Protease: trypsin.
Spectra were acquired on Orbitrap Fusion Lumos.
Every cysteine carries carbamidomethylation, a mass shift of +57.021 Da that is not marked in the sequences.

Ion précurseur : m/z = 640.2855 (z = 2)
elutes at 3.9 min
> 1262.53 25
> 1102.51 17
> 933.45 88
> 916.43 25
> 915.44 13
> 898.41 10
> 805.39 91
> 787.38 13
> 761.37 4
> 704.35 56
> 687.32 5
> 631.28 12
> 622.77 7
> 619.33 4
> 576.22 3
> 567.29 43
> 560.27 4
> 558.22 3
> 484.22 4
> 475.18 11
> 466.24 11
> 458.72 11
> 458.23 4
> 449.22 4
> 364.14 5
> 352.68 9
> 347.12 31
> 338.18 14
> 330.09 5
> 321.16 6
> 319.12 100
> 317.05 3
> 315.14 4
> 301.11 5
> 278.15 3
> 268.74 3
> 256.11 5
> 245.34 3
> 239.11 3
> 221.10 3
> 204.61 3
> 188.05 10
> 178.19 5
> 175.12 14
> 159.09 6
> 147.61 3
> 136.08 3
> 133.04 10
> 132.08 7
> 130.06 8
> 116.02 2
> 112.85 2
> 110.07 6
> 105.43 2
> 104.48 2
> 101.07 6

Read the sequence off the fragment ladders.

The 2+ precursor at m/z 640.2855 corresponds to a neutral mass of 1278.556 Da.

y series, reading in from the C-terminus, initial value water plus a proton (19.018):
y1 175.12: +156.10 = R
y2 338.18: +163.06 = Y
y3 466.24: +128.06 = Q
y4 567.29: +101.05 = T
y5 704.35: +137.06 = H
y6 805.39: +101.04 = T
y7 933.45: +128.06 = Q
Between the last y ion and the whole peptide (MH+): 346.11 = perhaps C(+57.02) + W (order unknown)

With a proton (1.007) as the starting point, the b ladder from the N-terminus reads:
b2 347.12: +346.11 = perhaps C(+57.02) + W (order unknown)
b3 475.18: +128.06 = Q
b4 576.22: +101.04 = T

Partial sequence: <346.11>QTHTQYR.

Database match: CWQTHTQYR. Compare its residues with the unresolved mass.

C[Carbamidomethyl]W weighs 346.110, for the gap of 346.11.
The peptide's calculated mass is 1278.556 Da.

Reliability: very strong
Interpreted peaks: 319.12 [a2], 805.39 [y6], 933.45 [y7], 704.35 [y5], 567.29 [y4], 347.12 [b2], 916.43 [y7-17], 1102.51 [y8-17], 338.18 [y2], 175.12 [y1], 787.38 [y6-18], 915.44 [y7-18], 631.28 [precursor-18(2+)], 466.24 [y3], 475.18 [b3], 458.72 [y7-17(2+)], 133.04 [a1], 352.68 [y5(2+)], 101.07 [immonium Q], 159.09 [immonium W], 110.07 [immonium H], 321.16 [y2-17], 687.32 [y5-17], 560.27 [y8(2+)], 449.22 [y3-17], 458.23 [y7-18(2+)], 315.14 [internal-WQ], 576.22 [b4], 136.08 [immonium Y]